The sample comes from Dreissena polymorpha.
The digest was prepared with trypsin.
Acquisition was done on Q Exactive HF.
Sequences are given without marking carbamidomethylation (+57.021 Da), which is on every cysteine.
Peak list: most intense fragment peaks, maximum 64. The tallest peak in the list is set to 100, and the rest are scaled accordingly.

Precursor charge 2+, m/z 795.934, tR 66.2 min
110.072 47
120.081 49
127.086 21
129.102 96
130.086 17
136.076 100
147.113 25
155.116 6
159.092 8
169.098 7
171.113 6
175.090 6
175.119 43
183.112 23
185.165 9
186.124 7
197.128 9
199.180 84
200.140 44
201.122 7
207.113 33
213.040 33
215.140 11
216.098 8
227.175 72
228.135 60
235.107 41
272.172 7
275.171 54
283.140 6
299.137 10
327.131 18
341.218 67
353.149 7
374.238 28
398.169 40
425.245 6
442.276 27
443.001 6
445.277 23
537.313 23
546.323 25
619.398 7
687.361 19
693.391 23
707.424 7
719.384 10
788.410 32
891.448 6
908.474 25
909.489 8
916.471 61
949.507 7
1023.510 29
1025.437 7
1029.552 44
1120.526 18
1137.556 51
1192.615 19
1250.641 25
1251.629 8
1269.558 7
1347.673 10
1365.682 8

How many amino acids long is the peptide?
A total of 15 residues.

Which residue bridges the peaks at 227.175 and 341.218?
The two peaks differ by 114.043; this matches asparagine (N), residue mass 114.043.

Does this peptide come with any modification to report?
None.

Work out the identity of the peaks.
[(147.113, "y1"), (275.171, "y3"), (374.238, "y4"), (445.277, "y5"), (546.323, "y6"), (693.391, "y7"), (908.474, "y9"), (1023.510, "y10"), (1137.556, "y11"), (1250.641, "y12"), (227.175, "b2"), (341.218, "b3"), (129.102, "y1-18"), (130.086, "y1-17"), (200.140, "y2-18"), (201.122, "y2-17"), (891.448, "y9-17"), (1120.526, "y11-17"), (199.180, "a2"), (228.135, "AVG internal"), (120.081, "imm. F")]

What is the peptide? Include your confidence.
ILNLNDNTFTAVGAK (confidence 0.90)
Probably mixed in: SFYYIQTNMPVAR [z=2] - y1 175.119, b2 235.107, b3 398.169, y4 442.276, y6 687.361, y7 788.410, y8 916.471, y9 1029.552, y10 1192.615